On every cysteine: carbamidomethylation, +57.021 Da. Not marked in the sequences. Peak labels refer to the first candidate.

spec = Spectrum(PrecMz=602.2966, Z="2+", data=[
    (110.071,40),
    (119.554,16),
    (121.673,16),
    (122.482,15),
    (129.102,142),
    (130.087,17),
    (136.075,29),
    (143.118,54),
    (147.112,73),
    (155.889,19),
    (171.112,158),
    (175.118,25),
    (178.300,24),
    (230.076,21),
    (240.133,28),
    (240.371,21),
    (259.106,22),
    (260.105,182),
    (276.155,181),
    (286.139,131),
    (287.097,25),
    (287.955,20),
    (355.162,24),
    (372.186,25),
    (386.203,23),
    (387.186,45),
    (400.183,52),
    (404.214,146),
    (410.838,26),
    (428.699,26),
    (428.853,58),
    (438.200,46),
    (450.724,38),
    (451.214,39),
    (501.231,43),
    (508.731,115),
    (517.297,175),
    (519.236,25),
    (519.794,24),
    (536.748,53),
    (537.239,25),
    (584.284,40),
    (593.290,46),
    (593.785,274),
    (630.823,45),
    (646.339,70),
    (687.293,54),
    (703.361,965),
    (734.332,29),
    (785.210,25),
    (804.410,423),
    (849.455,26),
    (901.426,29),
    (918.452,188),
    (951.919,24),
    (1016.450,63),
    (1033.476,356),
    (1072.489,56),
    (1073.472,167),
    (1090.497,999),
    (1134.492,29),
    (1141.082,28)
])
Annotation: y10 1090.50; y6 703.36; y7 804.41; y9 1033.48; precursor-NH3++ 593.79; y8 918.45; y2 276.16; y4 517.30; y10-NH3 1073.47; b2 171.11; y3 404.21; y1-H2O 129.10; b3 286.14; y9-NH3++ 508.73; y1 147.11; y5 646.34; y9-NH3 1016.45; y10-H2O 1072.49; b7 687.29; a2 143.12; y10-H2O++ 536.75; b4 400.18; precursor-H2O++ 593.29; y3-NH3 387.19; b5 501.23; y8-NH3++ 451.21; y8-H2O++ 450.72; y8-NH3 901.43; a4 372.19; int(GDN) 287.10; y10-NH3++ 537.24; y3-H2O 386.20; int(DN) 230.08; y1-NH3 130.09
Best candidate: LGDNTGELQEK
Confidence: 0.99
Formula: C49H82N14O21 | Error: +0.6 ppm | From protein: Protein phosphatase Slingshot homolog 2 (SSH2, Q76I76) | Protein positions: 1192-1202 | Neutral mass: 1202.579 Da | Residues whose order the peaks leave open: none

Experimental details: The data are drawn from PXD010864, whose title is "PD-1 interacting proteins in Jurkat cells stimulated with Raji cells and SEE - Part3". Derived from Homo sapiens. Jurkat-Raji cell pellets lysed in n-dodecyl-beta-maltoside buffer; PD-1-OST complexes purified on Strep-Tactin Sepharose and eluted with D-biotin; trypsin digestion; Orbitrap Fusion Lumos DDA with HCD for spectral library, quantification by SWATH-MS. The sample: strain: Jurkat T cells with Raji B cells; material: cell lysate; extract: Strep-Tactin affinity purification of PD-1 complexes. Protease used: trypsin. The instrument was Orbitrap Fusion Lumos. Fragment m/z values are singly charged equivalents where a charge could be assigned, and as recorded otherwise.